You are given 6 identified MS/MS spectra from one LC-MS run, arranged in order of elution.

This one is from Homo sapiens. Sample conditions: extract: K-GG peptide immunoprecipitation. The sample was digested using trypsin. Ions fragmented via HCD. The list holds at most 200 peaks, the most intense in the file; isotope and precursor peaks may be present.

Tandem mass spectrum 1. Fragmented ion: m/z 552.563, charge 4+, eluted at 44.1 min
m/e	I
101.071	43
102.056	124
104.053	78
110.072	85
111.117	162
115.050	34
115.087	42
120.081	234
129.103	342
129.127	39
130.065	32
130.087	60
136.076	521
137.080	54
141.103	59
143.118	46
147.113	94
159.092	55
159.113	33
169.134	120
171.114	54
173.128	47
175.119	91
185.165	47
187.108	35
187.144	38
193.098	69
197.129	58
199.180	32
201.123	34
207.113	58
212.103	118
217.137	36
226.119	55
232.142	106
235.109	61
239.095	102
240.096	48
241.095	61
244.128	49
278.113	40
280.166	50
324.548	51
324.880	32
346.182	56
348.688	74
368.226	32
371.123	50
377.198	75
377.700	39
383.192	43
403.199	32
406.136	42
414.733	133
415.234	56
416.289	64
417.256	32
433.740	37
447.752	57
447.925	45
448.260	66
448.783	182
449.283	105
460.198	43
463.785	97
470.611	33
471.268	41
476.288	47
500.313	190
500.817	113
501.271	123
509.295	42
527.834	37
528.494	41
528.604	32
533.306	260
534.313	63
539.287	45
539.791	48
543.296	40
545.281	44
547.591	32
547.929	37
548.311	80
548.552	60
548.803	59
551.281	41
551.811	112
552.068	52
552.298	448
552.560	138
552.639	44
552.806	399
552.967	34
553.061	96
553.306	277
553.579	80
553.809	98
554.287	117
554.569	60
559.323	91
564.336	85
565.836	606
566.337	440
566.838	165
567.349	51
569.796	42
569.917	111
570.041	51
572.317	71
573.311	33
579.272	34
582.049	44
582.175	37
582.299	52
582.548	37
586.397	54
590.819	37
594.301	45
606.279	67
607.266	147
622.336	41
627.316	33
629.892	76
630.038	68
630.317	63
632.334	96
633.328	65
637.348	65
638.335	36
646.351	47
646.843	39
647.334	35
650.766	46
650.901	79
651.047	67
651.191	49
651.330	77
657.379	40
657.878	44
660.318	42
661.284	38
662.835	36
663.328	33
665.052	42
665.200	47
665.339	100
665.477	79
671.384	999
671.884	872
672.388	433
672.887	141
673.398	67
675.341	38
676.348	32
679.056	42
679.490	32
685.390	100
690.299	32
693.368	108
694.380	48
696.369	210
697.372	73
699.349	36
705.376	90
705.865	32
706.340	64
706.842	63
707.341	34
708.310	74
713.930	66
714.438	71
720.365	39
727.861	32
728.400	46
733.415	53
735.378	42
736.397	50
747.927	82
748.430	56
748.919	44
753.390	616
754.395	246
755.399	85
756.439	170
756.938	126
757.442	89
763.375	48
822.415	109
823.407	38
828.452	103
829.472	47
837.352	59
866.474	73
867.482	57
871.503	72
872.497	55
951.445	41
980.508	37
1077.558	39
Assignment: RRFKGQILMPNIGYGSNKK [confident, 99%]
Labelled peaks:
101.07: immonium Q
104.05: immonium M
120.08: immonium F
129.10: y1-H2O
130.09: y1-NH3
136.08: immonium Y
137.08: immonium Y M+1
143.12: int(IG-CO)
147.11: y1
171.11: int(IG)
212.10: int(PN)
278.11: int(GYG)
348.69: y6++
377.20: y7++
377.70: y7++ M+1
433.74: y8++
447.93: b11+++
448.26: b11+++ M+1
476.29: y4
500.31: b8++
500.82: b8++ M+1
533.31: y5
534.31: y5 M+1
539.29: y10++
539.79: y10++ M+1
548.31: p-NH3++++
552.56: p++++
565.84: b9++
566.34: b9++ M+1
566.84: b9++ M+2
671.38: b11++
671.88: b11++ M+1
672.39: b11++ M+2
672.89: b11++ M+3
696.37: y6
697.37: y6 M+1
735.38: y7-H2O
747.93: b13-NH3++
748.43: b13-NH3++ M+1
753.39: y7
754.40: y7 M+1
755.40: y7 M+2
756.44: b13++
756.94: b13++ M+1
757.44: b13++ M+2
866.47: y8
867.48: y8 M+1
980.51: y9
1077.56: y10

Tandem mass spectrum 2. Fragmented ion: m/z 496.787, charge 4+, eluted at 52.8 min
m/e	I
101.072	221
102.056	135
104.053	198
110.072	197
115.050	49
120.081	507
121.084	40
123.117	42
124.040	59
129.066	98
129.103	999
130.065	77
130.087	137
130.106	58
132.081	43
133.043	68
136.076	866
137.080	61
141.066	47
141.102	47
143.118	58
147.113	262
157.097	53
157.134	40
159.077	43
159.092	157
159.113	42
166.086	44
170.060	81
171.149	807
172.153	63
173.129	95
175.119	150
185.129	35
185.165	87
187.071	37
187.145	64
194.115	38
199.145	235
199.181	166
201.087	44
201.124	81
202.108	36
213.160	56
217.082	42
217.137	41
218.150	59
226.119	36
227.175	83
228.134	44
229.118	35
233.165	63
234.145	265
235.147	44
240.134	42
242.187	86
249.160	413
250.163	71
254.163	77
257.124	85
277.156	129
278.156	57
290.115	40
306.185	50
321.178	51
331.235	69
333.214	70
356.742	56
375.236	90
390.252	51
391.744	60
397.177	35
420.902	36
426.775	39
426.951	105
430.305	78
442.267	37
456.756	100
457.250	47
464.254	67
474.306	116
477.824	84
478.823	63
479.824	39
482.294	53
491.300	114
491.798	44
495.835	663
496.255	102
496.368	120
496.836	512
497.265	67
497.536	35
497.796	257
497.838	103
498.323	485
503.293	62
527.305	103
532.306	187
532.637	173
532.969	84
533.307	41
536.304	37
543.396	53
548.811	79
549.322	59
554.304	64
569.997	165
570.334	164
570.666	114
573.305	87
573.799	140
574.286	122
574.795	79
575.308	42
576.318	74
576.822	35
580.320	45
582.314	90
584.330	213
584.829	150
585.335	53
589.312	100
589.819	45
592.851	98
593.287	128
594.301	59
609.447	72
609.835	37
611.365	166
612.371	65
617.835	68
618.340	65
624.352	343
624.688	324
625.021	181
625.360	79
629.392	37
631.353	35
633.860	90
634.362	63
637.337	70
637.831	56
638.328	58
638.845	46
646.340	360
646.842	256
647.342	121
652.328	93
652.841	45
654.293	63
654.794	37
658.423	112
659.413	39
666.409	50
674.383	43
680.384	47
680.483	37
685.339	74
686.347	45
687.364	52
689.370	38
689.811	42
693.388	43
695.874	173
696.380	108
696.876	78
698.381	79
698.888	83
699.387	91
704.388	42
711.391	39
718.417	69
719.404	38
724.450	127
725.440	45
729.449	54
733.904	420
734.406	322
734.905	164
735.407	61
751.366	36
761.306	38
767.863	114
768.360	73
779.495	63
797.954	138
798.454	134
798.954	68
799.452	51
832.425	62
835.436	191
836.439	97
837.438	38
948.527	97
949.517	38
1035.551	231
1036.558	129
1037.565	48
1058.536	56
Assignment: IYLKAEVADEKLHVTVR [confident, 99%]
Labelled peaks:
102.06: immonium E
110.07: immonium H
136.08: immonium Y
137.08: immonium Y M+1
175.12: y1
249.16: a2
250.16: a2 M+1
277.16: b2
278.16: b2 M+1
306.19: y5++
375.24: y3
420.90: b11+++
426.78: y7++
442.27: int(LKAE)
474.31: y4
482.29: y8-H2O++
491.30: y8++
491.80: y8++ M+1
532.31: y14+++
532.64: y14+++ M+1
532.97: y14+++ M+2
533.31: y14+++ M+3
548.81: y9++
570.00: y15+++
570.33: y15+++ M+1
570.67: y15+++ M+2
584.33: y10++
584.83: y10++ M+1
585.34: y10++ M+2
611.37: y5
612.37: y5 M+1
624.35: y16+++
624.69: y16+++ M+1
625.02: y16+++ M+2
625.36: y16+++ M+3
633.86: y11++
634.36: y11++ M+1
698.38: y12++
698.89: y12++ M+1
699.39: y12++ M+2
718.42: b6
724.45: y6
733.90: y13++
734.41: y13++ M+1
734.91: y13++ M+2
735.41: y13++ M+3
797.95: y14++
798.45: y14++ M+1
798.95: y14++ M+2
799.45: y14++ M+3

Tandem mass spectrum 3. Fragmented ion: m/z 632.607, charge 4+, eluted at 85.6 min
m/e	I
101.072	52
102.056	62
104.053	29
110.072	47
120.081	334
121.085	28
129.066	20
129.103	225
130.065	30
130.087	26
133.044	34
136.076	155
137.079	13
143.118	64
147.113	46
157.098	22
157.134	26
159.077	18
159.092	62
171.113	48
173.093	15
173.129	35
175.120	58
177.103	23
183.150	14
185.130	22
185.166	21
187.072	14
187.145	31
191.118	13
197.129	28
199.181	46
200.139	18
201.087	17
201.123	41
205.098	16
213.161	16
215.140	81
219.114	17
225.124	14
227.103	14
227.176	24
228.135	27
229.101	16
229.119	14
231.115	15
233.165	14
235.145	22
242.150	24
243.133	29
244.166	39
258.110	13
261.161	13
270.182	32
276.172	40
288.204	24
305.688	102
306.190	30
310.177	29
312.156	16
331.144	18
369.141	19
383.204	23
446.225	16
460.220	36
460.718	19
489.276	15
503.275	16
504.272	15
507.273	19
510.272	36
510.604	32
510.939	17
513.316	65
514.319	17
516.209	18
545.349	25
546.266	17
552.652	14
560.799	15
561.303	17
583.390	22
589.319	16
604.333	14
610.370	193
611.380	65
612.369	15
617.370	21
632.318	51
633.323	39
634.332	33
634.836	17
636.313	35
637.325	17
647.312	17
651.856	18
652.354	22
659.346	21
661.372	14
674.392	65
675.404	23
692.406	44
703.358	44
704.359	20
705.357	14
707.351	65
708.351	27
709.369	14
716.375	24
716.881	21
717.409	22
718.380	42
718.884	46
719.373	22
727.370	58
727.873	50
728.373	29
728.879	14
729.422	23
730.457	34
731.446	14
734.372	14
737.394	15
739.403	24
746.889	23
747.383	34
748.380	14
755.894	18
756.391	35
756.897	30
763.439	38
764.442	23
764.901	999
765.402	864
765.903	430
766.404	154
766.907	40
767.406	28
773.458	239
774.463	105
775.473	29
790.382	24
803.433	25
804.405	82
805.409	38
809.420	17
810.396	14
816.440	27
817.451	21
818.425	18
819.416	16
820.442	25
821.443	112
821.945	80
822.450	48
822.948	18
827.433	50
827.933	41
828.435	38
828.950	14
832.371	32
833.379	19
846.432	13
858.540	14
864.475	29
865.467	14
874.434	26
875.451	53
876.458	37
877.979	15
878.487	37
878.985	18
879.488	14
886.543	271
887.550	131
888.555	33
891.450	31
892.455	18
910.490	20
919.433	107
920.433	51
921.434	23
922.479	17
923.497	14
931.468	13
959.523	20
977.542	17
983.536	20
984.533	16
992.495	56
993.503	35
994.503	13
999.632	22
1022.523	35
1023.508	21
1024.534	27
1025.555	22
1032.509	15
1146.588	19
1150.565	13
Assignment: GVFKLEVIIPERYPFEPPQIR [confident, 99%]
Labelled peaks:
101.07: immonium Q
102.06: immonium E
120.08: immonium F
121.09: immonium F M+1
129.10: a2
136.08: immonium Y
137.08: immonium Y M+1
157.10: b2
175.12: y1
185.17: int(VI-CO)
199.18: int(II-CO)
201.12: int(EV-CO)
213.16: int(VI)
215.14: int(LE-CO)
225.12: int(LE-H2O)
227.10: int(PE)
227.18: int(II)
229.12: int(EV)
242.15: int(QI)
243.13: int(LE)
276.17: a3
288.20: y2
305.69: y5++
306.19: y5++ M+1
383.20: int(PER)
510.27: y12+++
510.60: y12+++ M+1
510.94: y12+++ M+2
513.32: y4
514.32: y4 M+1
545.35: b5
546.27: int(PERY)
610.37: y5
651.86: y10++
652.35: y10++ M+1
674.39: b6
716.38: y11++
716.88: y11++ M+1
755.89: y12-H2O++
756.39: y12-NH3++
756.90: y12-NH3++ M+1
764.90: y12++
765.40: y12++ M+1
765.90: y12++ M+2
766.40: y12++ M+3
773.46: b7
774.46: b7 M+1
775.47: b7 M+2
821.44: y13++
821.95: y13++ M+1
822.45: y13++ M+2
822.95: y13++ M+3
877.98: y14++
886.54: b8
887.55: b8 M+1
888.56: b8 M+2
959.52: b16++
983.54: y8
984.53: y8 M+1
999.63: b9
1146.59: y9

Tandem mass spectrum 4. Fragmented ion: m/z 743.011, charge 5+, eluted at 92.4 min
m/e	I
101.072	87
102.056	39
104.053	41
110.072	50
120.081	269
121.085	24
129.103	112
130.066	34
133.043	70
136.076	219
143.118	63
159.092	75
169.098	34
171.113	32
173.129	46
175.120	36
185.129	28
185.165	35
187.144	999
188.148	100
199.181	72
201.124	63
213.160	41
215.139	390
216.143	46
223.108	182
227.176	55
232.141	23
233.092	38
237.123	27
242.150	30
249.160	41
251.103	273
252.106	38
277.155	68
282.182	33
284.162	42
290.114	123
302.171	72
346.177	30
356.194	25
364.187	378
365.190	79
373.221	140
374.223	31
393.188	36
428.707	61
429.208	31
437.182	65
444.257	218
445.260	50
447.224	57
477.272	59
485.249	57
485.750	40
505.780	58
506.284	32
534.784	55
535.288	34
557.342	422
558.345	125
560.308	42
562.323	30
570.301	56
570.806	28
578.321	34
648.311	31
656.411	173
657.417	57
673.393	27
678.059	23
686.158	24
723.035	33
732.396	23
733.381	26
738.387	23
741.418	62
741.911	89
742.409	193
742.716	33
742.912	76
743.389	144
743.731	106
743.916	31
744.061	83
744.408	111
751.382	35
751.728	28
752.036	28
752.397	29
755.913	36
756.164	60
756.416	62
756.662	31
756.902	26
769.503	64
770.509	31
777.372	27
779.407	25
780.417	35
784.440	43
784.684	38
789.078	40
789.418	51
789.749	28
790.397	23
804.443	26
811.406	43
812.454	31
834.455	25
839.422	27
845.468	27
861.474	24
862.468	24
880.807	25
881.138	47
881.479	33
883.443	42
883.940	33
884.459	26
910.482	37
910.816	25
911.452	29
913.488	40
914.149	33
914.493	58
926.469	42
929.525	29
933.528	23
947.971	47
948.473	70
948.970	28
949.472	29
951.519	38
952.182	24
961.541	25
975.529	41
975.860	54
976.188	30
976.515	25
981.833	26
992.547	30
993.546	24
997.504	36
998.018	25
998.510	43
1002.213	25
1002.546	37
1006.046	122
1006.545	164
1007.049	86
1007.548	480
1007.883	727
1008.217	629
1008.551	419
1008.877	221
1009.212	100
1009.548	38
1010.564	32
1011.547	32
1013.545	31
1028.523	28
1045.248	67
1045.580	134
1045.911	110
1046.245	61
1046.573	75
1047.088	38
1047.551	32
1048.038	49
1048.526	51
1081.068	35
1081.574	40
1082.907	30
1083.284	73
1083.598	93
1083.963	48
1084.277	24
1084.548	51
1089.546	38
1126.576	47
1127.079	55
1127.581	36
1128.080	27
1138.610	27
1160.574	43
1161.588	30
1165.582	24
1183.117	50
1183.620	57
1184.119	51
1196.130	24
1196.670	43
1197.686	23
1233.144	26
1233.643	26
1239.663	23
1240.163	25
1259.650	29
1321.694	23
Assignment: TLSYLLPAIVHINHQPFLERGDGPIC(cam)LVLAPTR [probable, 90%]
Labelled peaks:
101.07: immonium Q
102.06: immonium E
110.07: immonium H
120.08: immonium F
121.09: immonium F M+1
133.04: immonium C(cam)
136.08: immonium Y
169.10: int(PA)
173.13: int(LS-CO)
175.12: y1
185.13: int(AI)
185.17: int(IV-CO)
187.14: a2
188.15: a2 M+1
199.18: int(LL-CO)
201.12: int(LS)
213.16: int(IV)
215.14: b2
216.14: b2 M+1
223.11: int(SY-CO)
227.18: int(LL)
233.09: int(SY-H2O)
249.16: int(YL-CO)
251.10: int(SY)
252.11: int(SY) M+1
277.16: int(YL)
282.18: int(LPA)
284.16: b3-H2O
302.17: b3
346.18: int(LSY-H2O)
356.19: y3-NH3
364.19: int(LSY)
365.19: int(LSY) M+1
373.22: y3
374.22: y3 M+1
444.26: y4
445.26: y4 M+1
447.22: b4-H2O
477.27: int(LSYL)
557.34: y5
558.35: y5 M+1
560.31: b5-H2O
578.32: b5
656.41: y6
657.42: y6 M+1
673.39: b6-H2O
880.81: y23+++
881.14: y23+++ M+1
881.48: y23+++ M+2
929.53: y8
951.52: y25+++
1006.05: y18++
1006.55: y18++ M+1
1007.05: y18++ M+2
1007.55: y27+++
1007.88: y27+++ M+1
1008.22: y27+++ M+2
1008.55: y27+++ M+3
1045.25: y28+++
1045.58: y28+++ M+1
1045.91: y28+++ M+2
1046.25: y28+++ M+3
1138.61: y20++

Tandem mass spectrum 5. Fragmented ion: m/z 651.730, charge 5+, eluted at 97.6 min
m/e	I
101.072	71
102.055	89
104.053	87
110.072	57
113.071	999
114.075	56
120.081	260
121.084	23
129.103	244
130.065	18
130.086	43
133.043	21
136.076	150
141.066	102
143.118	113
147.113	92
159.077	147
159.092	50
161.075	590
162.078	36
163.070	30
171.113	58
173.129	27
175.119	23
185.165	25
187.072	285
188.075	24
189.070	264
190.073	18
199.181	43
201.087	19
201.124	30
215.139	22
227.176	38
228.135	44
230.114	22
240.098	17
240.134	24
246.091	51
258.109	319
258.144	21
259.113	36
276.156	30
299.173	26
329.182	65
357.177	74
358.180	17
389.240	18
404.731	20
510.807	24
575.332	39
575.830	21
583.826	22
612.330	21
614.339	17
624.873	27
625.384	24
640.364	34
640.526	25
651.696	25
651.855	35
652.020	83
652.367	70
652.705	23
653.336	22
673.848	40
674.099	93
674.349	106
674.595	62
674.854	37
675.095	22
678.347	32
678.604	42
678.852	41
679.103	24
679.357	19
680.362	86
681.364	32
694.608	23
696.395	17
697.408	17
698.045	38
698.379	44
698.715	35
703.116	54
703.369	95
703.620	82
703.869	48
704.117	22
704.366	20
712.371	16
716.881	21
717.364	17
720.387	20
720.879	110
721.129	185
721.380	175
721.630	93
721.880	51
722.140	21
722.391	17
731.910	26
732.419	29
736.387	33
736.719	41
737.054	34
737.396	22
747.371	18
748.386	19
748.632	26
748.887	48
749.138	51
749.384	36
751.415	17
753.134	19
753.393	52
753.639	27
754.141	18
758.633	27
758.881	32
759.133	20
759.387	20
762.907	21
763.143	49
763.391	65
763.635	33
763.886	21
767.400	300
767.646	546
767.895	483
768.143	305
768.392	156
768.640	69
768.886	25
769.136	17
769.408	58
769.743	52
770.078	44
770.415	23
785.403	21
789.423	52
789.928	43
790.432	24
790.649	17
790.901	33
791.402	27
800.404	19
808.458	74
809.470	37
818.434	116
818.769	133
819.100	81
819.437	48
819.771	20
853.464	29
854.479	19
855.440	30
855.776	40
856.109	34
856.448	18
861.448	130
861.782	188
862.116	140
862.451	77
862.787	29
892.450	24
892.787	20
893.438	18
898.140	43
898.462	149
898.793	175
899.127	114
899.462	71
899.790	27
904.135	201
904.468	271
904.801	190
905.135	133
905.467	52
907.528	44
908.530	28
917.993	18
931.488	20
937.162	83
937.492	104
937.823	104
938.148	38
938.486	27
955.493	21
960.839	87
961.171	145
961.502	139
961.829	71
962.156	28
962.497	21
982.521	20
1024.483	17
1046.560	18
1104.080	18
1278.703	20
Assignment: GMGEAVQEFVDKEEKDAIEELVKYQLEK [confident, 99%]
Labelled peaks:
101.07: immonium Q
102.06: immonium E
104.05: immonium M
120.08: immonium F
121.08: immonium F M+1
129.10: y1-H2O
130.09: y1-NH3
136.08: immonium Y
147.11: y1
161.08: a2
162.08: a2 M+1
189.07: b2
190.07: b2 M+1
240.10: int(GEA-H2O)
246.09: b3
258.11: int(GEA)
258.14: y2-H2O
259.11: int(GEA) M+1
276.16: y2
299.17: int(AVQ)
357.18: int(VQE)
358.18: int(VQE) M+1
389.24: y3
404.73: y6++
510.81: y8++
575.33: y9++
575.83: y9++ M+1
612.33: y15+++
680.36: y5
681.36: y5 M+1
696.40: y11++
698.05: y17+++
698.38: y17+++ M+1
698.72: y17+++ M+2
731.91: y12++
736.39: y18+++
736.72: y18+++ M+1
737.05: y18+++ M+2
769.41: y19+++
769.74: y19+++ M+1
770.08: y19+++ M+2
770.42: y19+++ M+3
789.42: y13++
789.93: y13++ M+1
790.43: y13++ M+2
808.46: y6
818.43: y20+++
818.77: y20+++ M+1
819.10: y20+++ M+2
819.44: y20+++ M+3
853.46: y14++
861.45: y21+++
861.78: y21+++ M+1
862.12: y21+++ M+2
862.45: y21+++ M+3
904.14: y22+++
904.47: y22+++ M+1
904.80: y22+++ M+2
905.14: y22+++ M+3
907.53: y7
908.53: y7 M+1
917.99: y15++
937.16: y23+++
937.49: y23+++ M+1
937.82: y23+++ M+2
960.84: y24+++
961.17: y24+++ M+1
961.50: y24+++ M+2
961.83: y24+++ M+3
982.52: y16++
1046.56: y17++
1104.08: y18++
1278.70: y10

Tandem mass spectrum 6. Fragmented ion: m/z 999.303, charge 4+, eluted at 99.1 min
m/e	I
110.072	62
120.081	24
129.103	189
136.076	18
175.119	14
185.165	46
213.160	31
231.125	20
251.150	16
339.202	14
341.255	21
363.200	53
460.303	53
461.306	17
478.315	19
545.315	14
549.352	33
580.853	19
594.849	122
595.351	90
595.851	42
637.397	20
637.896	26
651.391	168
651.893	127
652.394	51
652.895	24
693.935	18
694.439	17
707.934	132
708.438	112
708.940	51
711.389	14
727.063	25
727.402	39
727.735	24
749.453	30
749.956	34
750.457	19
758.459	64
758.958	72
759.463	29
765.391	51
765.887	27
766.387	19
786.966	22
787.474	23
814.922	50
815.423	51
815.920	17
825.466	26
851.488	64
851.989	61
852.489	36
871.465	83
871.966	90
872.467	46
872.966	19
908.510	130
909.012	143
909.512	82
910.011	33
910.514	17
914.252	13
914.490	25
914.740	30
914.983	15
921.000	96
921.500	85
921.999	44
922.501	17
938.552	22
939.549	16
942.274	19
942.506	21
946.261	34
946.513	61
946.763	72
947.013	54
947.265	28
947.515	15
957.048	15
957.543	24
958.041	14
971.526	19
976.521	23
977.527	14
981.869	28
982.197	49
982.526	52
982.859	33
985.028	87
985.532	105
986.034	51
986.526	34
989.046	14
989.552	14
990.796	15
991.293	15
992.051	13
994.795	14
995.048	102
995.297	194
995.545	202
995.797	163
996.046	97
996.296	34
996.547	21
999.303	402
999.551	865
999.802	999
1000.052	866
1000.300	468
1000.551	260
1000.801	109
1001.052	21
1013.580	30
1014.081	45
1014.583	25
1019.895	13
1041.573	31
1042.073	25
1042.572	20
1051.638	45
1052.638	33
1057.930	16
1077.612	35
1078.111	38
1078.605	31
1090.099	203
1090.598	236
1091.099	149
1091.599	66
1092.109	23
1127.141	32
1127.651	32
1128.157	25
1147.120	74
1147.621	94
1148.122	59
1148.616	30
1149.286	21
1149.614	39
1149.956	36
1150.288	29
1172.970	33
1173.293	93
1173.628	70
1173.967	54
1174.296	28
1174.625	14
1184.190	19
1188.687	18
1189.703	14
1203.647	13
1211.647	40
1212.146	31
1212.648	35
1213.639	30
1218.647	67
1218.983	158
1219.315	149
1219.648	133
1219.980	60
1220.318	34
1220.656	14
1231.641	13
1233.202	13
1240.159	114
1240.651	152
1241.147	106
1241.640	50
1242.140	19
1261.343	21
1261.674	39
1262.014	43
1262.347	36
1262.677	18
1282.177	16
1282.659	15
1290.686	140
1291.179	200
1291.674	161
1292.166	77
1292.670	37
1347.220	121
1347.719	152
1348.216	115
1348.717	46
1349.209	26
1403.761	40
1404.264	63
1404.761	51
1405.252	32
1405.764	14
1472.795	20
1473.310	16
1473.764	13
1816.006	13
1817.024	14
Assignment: IVKHAFEIIHLLTGENPLQVLVNAIINSGPREDSTR [confident, 99%]
Labelled peaks:
110.07: immonium H
120.08: immonium F
175.12: y1
185.17: a2
213.16: b2
251.15: int(IH)
339.20: int(PLQ)
341.26: b3
363.20: y3
460.30: b4-H2O
461.31: b4-H2O M+1
478.32: b4
549.35: b5
594.85: b10++
595.35: b10++ M+1
595.85: b10++ M+2
651.39: b11++
651.89: b11++ M+1
652.39: b11++ M+2
652.90: b11++ M+3
707.93: b12++
708.44: b12++ M+1
708.94: b12++ M+2
727.06: y20+++
727.40: y20+++ M+1
727.74: y20+++ M+2
749.45: b13-H2O++
749.96: b13-H2O++ M+1
750.46: b13-H2O++ M+2
758.46: b13++
758.96: b13++ M+1
759.46: b13++ M+2
765.39: y14++
765.89: y14++ M+1
766.39: y14++ M+2
786.97: b14++
787.47: b14++ M+1
814.92: y15++
815.42: y15++ M+1
815.92: y15++ M+2
825.47: b7
851.49: b15++
851.99: b15++ M+1
852.49: b15++ M+2
871.47: y16++
871.97: y16++ M+1
872.47: y16++ M+2
872.97: y16++ M+3
908.51: b16++
909.01: b16++ M+1
909.51: b16++ M+2
910.01: b16++ M+3
921.00: y17++
921.50: y17++ M+1
922.00: y17++ M+2
922.50: y17++ M+3
938.55: b8
939.55: b8 M+1
946.26: y34++++
946.51: y34++++ M+1
946.76: y34++++ M+2
947.01: y34++++ M+3
957.05: b17++
957.54: b17++ M+1
958.04: b17++ M+2
976.52: y18-NH3++
981.87: y27+++
982.20: y27+++ M+1
982.53: y27+++ M+2
982.86: y27+++ M+3
985.03: y18++
985.53: y18++ M+1
986.03: y18++ M+2
994.80: p-H2O++++
995.05: p-NH3++++
995.30: p-NH3++++ M+1
995.55: p-NH3++++ M+2
995.80: p-NH3++++ M+3
999.30: p++++
999.55: p++++ M+1
999.80: p++++ M+2
1000.05: p++++ M+3
1013.58: b18++
1014.08: b18++ M+1
1014.58: b18++ M+2
1041.57: y19++
1042.07: y19++ M+1
1042.57: y19++ M+2
1051.64: b9
1052.64: b9 M+1
1077.61: b19++
1078.11: b19++ M+1
1078.61: b19++ M+2
1090.10: y20++
1090.60: y20++ M+1
1091.10: y20++ M+2
1091.60: y20++ M+3
1127.14: b20++
1127.65: b20++ M+1
1128.16: b20++ M+2
1147.12: y21++
1147.62: y21++ M+1
1148.12: y21++ M+2
1148.62: y21++ M+3
1149.29: y31+++
1149.61: y31+++ M+1
1149.96: y31+++ M+2
1150.29: y31+++ M+3
1172.97: y32+++
1188.69: b10
1211.65: y22++
1212.15: y22++ M+1
1212.65: y22++ M+2
1218.65: y33+++
1218.98: y33+++ M+1
1219.32: y33+++ M+2
1219.65: y33+++ M+3
1231.64: y23-NH3++
1240.16: y23++
1240.65: y23++ M+1
1241.15: y23++ M+2
1241.64: y23++ M+3
1261.34: y34+++
1261.67: y34+++ M+1
1262.01: y34+++ M+2
1262.35: y34+++ M+3
1282.18: y24-NH3++
1290.69: y24++
1291.18: y24++ M+1
1291.67: y24++ M+2
1292.17: y24++ M+3
1347.22: y25++
1347.72: y25++ M+1
1348.22: y25++ M+2
1348.72: y25++ M+3
1403.76: y26++
1404.26: y26++ M+1
1404.76: y26++ M+2
1405.25: y26++ M+3
1816.01: b16
1817.02: b16 M+1